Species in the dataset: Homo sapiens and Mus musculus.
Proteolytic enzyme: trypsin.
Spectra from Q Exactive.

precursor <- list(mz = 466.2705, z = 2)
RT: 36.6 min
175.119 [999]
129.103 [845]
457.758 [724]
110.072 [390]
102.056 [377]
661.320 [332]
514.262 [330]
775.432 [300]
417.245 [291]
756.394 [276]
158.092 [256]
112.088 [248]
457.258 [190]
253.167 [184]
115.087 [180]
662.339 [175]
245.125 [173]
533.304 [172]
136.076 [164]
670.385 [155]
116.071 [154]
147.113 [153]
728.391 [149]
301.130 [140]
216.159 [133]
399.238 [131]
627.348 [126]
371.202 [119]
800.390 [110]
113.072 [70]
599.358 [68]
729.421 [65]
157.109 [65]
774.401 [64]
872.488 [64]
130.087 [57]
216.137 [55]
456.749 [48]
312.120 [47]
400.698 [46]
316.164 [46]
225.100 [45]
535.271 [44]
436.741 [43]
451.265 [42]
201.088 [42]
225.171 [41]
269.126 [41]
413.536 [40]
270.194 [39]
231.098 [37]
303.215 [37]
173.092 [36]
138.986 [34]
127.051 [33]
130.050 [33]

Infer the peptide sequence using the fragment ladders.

The precursor has m/z 466.2705 and charge 2+, which gives a neutral mass of 930.526 Da.

y ions: C-terminus first, starting mass water plus a proton (19.018):
y1 175.119: +156.101 = R
y(n) 533.304: +358.185 = an unresolved gap
y(n) 662.339: +129.035 = E
y(n) 775.432: +113.093 = L/I
End of the y ladder to MH+: 156.10 = R

For the b series, read from the N-terminus and start from a proton (1.007):
b2 270.194: +269.187 = a mass that would fit L/I + R
b3 399.238: +129.044 = E
b5 599.358: +200.120 = a mass that would fit L/I + S, or T + V
b6 670.385: +71.027 = A
Gap between the last b ion and the whole peptide (MH+, less water): 243.14 = a mass that would fit D + K, or R + S

Between the cleavages of b 670.385 and y 175.119, by the precursor mass: 87.04 = S

From these steps alone: RLE(200.120 Da)ASR. Read L as L or I.

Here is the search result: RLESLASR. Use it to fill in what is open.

Gap 200.120 -> SL (200.116)
Whole peptide: calculated 930.525 Da, measured 930.526.

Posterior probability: 99%
Identified fragments: 175.119: y1 +R; 533.304: y5; 662.339: y6 +E; 775.432: y7 +L; 270.194: b2 +RL; 399.238: b3 +E; 599.358: b5 +SL; 670.385: b6 +A; 157.109: y1-H2O; 158.092: y1-NH3; 245.125: y2-NH3; 316.164: y3-NH3; 253.167: b2-NH3; 457.258: precursor-H2O(2+); 457.758: precursor-NH3(2+); 102.056: imm E; 112.088: imm R-NH3